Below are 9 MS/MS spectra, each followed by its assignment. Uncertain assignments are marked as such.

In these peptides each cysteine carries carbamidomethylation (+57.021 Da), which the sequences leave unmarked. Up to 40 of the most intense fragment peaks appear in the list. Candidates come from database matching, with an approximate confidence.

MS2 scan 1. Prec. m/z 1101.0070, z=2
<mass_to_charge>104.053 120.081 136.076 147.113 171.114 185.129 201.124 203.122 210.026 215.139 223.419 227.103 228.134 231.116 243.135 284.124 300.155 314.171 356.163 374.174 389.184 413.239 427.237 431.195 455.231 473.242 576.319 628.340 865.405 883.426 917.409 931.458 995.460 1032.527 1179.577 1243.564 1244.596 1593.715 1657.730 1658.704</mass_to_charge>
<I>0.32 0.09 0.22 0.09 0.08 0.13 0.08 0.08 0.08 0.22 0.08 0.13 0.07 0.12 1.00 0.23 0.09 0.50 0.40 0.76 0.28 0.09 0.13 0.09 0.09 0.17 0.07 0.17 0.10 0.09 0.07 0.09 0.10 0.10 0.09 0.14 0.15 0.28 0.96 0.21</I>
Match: ELMVAPEGMFTGQSM[Oxidation]LCGVK 90%
Ions assigned:
mz,ion
104.05,imm(M)
120.08,imm(F)
147.11,y1
171.11,VA internal
203.12,MV-28 internal
215.14,a2
227.10,PE internal
231.12,MV internal
243.14,b2
284.12,PEG internal
356.16,b3-18
374.17,b3
455.23,b4-18
473.24,b4
576.32,y5
995.46,y9
1179.58,y11-64
1243.56,y11
1657.73,y15

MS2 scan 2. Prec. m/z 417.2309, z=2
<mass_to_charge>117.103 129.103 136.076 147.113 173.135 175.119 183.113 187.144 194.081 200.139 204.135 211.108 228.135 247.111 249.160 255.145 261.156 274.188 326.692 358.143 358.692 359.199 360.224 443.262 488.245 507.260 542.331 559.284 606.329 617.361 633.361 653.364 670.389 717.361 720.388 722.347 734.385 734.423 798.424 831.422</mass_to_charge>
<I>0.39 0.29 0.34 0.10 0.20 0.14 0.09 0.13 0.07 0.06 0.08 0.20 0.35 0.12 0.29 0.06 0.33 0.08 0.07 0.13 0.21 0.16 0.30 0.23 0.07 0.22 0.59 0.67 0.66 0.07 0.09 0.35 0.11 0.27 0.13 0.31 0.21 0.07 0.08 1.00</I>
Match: VQVM[Oxidation]VGGK 99%
Ions assigned:
mz,ion
129.10,y1-18
147.11,y1
200.14,a2
204.14,y2
211.11,b2-17
228.14,b2
261.16,y3
360.22,y4
443.26,y5-64
507.26,y5
542.33,y6-64
606.33,y6
670.39,y7-64
717.36,y7-17
734.39,y7

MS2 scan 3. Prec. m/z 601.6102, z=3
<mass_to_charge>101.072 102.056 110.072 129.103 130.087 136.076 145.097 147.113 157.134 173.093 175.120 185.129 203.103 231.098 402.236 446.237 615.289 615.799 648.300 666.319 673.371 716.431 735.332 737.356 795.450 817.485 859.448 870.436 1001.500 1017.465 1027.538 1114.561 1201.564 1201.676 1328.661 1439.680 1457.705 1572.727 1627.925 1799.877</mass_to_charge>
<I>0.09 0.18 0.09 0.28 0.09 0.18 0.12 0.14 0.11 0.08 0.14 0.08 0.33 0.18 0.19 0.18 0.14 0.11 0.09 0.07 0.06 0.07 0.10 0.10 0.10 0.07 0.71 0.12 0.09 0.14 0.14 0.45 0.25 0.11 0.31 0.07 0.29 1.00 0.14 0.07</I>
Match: TEDEVDGRGPTAEPSSR 90%
Ions assigned:
mz,ion
102.06,imm(E)
145.10,TA-28 internal
173.09,TA internal
175.12,y1
203.10,a2
231.10,b2
446.24,y4
1114.56,y11
1328.66,y13
1439.68,y14-18
1457.71,y14
1572.73,y15

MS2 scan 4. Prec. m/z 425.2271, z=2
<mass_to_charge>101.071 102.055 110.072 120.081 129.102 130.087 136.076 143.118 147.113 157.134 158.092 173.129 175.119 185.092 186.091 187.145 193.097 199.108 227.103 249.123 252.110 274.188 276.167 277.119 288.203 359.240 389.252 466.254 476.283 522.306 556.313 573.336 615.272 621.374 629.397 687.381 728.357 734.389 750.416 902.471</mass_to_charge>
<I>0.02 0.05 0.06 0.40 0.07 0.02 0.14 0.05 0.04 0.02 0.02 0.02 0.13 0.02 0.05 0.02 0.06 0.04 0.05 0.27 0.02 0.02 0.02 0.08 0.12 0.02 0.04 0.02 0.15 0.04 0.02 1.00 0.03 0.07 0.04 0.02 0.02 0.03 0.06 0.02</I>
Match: FEPSLTR 99%
Ions assigned:
mz,ion
102.06,imm(E)
120.08,imm(F)
158.09,y1-17
175.12,y1
185.09,PS internal
199.11,EP-28 internal
227.10,EP internal
249.12,a2
276.17,y2
277.12,b2
389.25,y3
476.28,y4
556.31,y5-17
573.34,y5

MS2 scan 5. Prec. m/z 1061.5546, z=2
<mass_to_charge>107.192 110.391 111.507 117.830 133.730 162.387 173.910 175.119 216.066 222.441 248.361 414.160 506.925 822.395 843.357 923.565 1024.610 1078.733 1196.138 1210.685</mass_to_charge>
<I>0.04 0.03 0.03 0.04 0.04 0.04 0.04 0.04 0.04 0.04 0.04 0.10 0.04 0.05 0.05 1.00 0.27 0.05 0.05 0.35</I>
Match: AAGPSGDWGLWTPPVQILTR 60%
Ions assigned:
mz,ion
175.12,y1
923.57,y8
1024.61,y9
1210.69,y10

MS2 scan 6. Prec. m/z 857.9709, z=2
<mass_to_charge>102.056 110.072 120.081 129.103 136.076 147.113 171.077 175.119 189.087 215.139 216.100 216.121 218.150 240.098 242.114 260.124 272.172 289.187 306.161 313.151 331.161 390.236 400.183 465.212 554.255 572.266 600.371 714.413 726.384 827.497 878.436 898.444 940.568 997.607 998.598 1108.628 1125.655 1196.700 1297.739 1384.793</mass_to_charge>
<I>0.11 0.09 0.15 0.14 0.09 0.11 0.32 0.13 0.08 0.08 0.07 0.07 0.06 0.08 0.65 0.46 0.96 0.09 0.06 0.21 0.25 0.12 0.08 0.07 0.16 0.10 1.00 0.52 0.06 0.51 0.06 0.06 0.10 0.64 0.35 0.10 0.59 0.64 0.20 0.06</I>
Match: STAASTAQGLLNPLTAAK 99%
Ions assigned:
mz,ion
129.10,y1-18
147.11,y1
171.08,b2-18
189.09,b2
215.14,LT internal
218.15,y2
242.11,b3-18
260.12,b3
289.19,y3
313.15,b4-18
331.16,b4
390.24,y4
400.18,b5-18
572.27,b7-18
600.37,y6
714.41,y7
827.50,y8
997.61,y10
1108.63,y11-17
1125.66,y11
1196.70,y12
1297.74,y13
1384.79,y14

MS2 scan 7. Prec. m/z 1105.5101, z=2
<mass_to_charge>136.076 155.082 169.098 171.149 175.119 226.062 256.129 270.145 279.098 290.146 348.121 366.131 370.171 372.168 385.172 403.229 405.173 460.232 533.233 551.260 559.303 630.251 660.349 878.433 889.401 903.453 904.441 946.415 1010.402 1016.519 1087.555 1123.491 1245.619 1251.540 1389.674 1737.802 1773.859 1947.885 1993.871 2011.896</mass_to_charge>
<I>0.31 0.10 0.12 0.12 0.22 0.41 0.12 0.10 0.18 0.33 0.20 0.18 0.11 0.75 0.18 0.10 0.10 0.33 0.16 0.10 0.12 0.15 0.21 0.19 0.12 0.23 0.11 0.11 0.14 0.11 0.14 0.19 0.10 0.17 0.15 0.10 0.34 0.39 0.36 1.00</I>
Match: VVPGTNYNLEIQCGM[Oxidation]IDDR 90%
Ions assigned:
mz,ion
136.08,imm(Y)
171.15,a2
175.12,y1
256.13,PGT internal
290.15,y2
370.17,PGTN internal
405.17,y3
533.23,PGTNY internal
1010.40,y8
1087.56,b10
1123.49,y9
1947.89,y17-64
1993.87,y17-18
2011.90,y17

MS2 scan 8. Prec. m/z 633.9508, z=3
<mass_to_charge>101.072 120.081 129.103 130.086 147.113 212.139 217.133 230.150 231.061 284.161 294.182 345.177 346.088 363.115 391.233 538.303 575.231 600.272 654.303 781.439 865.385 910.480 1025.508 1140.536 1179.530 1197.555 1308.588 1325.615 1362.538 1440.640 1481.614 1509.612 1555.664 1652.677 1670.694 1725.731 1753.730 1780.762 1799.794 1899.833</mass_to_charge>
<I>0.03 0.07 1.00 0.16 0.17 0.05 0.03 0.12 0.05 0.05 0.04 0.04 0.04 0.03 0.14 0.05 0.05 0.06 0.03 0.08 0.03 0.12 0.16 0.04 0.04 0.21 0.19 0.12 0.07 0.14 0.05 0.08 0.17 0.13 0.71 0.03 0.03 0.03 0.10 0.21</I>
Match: TKDDDQGDDESRFPFK 99%
Ions assigned:
mz,ion
101.07,imm(Q)
120.08,imm(F)
129.10,y1-18
130.09,y1-17
147.11,y1
212.14,b2-18
230.15,b2
231.06,DD internal
294.18,y2
345.18,b3
346.09,DDD internal
391.23,y3
538.30,y4
575.23,b5
600.27,y15(3+)
654.30,y11-18(2+)
781.44,y6
910.48,y7
1025.51,y8
1140.54,y9
1197.56,y10
1308.59,y11-17
1325.62,y11
1362.54,b12
1440.64,y12
1481.61,a13
1509.61,b13
1555.66,y13
1652.68,y14-18
1670.69,y14
1725.73,a15
1753.73,b15
1899.83,precursor

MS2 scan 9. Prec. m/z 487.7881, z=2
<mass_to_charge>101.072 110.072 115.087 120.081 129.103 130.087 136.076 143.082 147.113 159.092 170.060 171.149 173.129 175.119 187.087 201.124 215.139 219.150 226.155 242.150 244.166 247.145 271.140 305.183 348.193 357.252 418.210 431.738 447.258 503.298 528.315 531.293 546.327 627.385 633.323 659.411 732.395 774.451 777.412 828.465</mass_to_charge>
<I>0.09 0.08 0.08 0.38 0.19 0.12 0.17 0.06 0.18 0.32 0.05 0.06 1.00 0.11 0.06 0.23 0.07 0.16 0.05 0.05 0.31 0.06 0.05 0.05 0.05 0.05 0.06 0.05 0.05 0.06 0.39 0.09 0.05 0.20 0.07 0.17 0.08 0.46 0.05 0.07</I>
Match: SIFVGNLPK 99%
Ions assigned:
mz,ion
120.08,imm(F)
129.10,y1-18
130.09,y1-17
147.11,y1
173.13,a2
201.12,b2
219.15,FV-28 internal
226.16,y2-18
244.17,y2
247.15,FV internal
271.14,VGN internal
348.19,b3
357.25,y3
418.21,FVGN internal
447.26,b4
528.32,y5
627.39,y6
774.45,y7
828.47,b8

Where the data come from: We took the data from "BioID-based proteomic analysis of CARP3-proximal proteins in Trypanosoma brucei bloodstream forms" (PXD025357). Material from Trypanosoma brucei was analysed. Proteolytic enzyme: trypsin. Acquisition instrument: Q Exactive. Peaks come from MaxQuant's processed lists, in which most multiply charged fragments are given as 1+.